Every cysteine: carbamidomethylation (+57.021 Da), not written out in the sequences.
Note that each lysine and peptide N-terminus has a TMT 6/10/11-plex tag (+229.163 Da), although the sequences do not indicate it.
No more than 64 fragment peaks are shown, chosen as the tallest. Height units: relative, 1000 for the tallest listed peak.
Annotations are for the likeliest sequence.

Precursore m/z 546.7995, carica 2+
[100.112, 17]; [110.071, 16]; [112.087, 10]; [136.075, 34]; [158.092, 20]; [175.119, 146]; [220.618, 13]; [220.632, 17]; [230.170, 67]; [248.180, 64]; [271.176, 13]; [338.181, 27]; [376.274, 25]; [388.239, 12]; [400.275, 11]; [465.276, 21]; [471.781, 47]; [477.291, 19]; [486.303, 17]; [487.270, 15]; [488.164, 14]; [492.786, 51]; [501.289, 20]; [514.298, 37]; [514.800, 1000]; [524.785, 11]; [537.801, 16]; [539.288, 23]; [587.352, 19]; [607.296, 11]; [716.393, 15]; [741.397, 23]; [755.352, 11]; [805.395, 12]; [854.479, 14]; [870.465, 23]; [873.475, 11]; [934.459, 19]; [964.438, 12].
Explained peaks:
175.119: y1+
486.303: y4+
587.352: y5+
716.393: y6+
607.296: b3+
805.395: b5+
158.092: y1-NH3+
271.176: y2-NH3+
741.397: b5-CH4SO+
854.479: b6-CH4SO+
514.800: precursor-CH4SO++
112.087: imm R-NH3
230.170: intact tag
ID: M(ox)ETPTIR
Certainty: highly likely, 90%
Modified residues: oxidation on M1
Theoretical neutral mass: 1091.5848 Da
Explained intensity: 70%
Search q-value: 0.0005
Observed mass: 1091.584 Da
Residues whose order the peaks leave open: P4-T5

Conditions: Source species: Oceanidesulfovibrio marinus. Sample conditions: run type: fraction series; strain: CS1; material: cells. The proteins had been digested by trypsin. Acquisition details: instrument Q Exactive Plus, fragmentation HCD.